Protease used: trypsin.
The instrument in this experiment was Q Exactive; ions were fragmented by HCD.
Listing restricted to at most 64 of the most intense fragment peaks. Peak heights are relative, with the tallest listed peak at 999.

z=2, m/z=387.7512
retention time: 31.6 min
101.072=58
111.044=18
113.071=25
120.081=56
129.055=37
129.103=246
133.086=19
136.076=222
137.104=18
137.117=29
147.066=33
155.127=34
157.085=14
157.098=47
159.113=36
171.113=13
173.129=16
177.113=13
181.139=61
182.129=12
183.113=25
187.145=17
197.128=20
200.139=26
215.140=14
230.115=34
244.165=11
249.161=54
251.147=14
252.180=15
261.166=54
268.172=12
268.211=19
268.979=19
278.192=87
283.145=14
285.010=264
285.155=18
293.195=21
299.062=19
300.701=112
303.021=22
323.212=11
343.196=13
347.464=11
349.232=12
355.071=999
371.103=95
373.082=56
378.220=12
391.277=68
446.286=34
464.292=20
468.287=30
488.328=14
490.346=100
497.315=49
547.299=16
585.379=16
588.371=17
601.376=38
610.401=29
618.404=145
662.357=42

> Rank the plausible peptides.
GVQVLPR(+6) [almost certain, 99%]

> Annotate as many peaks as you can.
{"immonium Q": 101.072, "a2": 129.103, "b2": 157.098, "y1": 181.139, "y2-NH3": 261.166, "y2": 278.192, "b3": 285.155, "y3": 391.277, "y4": 490.346, "b5": 497.315, "y5-NH3": 601.376, "y5": 618.404}

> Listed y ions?
y1, y2, y3, y4 and y5.